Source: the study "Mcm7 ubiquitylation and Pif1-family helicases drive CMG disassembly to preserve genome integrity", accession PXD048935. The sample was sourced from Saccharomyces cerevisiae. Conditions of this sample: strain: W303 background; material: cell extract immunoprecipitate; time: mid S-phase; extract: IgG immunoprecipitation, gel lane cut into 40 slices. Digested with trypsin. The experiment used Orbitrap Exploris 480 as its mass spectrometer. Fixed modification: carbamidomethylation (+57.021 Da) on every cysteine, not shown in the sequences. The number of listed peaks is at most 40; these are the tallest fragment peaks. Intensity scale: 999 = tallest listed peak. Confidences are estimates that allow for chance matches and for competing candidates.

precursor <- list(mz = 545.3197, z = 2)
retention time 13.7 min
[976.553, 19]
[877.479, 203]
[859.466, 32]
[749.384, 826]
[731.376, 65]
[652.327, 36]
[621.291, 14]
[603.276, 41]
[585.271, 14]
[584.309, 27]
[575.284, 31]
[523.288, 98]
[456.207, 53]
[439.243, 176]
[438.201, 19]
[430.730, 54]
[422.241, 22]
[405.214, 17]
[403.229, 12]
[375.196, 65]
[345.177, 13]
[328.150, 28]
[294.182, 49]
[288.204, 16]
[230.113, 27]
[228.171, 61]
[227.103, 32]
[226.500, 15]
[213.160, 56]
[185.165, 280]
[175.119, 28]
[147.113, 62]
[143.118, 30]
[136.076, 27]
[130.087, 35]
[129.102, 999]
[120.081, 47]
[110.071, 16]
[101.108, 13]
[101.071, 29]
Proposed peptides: {"LVKPETQFK": "secure, 99%"}
Modifications: none; Chemical formula: C51H84N12O14; Monoisotopic mass: 1088.6230 Da; Taxon: Saccharomyces cerevisiae; Measured neutral mass: 1088.625 Da; Stretches of unproven order: none
Matched peaks: y1 147.113, y2 294.182, y3 422.241, y4 523.288, y5 652.327, y6 749.384, y6 2+ 375.196, y7 877.479, y7 2+ 439.243, y8 976.553, b2 213.160, y1-H2O 129.102, y1-NH3 130.087, y3-NH3 405.214, y6-H2O 731.376, y7-H2O 859.466, y7-NH3 2+ 430.730, a2 185.165, internal PE 227.103, internal VK 228.171, internal TQ 230.113, internal PET 328.150, internal PETQ 456.207, internal PETQF 603.276, imm Q 101.071, imm K 101.108, imm F 120.081